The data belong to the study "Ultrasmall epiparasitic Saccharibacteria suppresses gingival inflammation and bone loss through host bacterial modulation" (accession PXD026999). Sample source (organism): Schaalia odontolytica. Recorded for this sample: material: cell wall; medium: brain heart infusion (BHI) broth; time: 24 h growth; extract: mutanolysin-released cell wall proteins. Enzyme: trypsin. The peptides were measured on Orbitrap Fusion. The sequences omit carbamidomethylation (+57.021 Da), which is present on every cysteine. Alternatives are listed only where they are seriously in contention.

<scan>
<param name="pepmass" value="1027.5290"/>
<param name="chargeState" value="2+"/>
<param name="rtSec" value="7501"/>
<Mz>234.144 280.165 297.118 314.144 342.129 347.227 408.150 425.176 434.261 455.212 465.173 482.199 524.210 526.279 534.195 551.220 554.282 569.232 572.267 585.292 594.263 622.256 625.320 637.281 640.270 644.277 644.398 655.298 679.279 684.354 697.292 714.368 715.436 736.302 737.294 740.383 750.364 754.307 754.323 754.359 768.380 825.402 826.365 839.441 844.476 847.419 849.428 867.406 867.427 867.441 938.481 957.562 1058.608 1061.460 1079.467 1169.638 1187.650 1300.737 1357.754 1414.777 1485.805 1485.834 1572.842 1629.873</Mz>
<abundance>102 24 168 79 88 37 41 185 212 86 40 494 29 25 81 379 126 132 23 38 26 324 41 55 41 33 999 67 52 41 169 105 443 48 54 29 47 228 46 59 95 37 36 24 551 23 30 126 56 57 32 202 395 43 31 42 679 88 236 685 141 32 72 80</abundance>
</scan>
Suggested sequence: (pyro)-QGQQGSAGGIETIEAPISLSK
Confidence: 0.99
Modifications: cyclisation to pyroglutamate on the N-terminus
Formula: C87H144N24O33
Calculated monoisotopic mass: 2053.0328 Da
Cleavages seen: 16 of 20
Neutral mass: 2053.043 Da
Order not shown by the fragments: Q1-Q3, P16-I17, S20-K21
Ions assigned:
644.398	y6+
1414.777	y14+
1187.650	y11+
844.476	y8+
482.199	b5+
715.436	y7+
1058.608	y10+
551.220	b6-H2O+
622.256	b7-H2O+
1357.754	y13+
754.307	b9+
434.261	y4+
957.562	y9+
425.176	b4+
697.292	b8+
297.118	b3+
1485.805	y15+
569.232	b6+
867.406	b10+
234.144	y2+
1300.737	y12+
1629.873	y17+
314.144	int(GQQ)
1572.842	y16+
737.294	b9-NH3+
679.279	b8-H2O+
736.302	b9-H2O+
1169.638	y11-H2O+
408.150	b4-NH3+
640.270	b7+
465.173	b5-NH3+
347.227	y3+
1079.467	b12-H2O+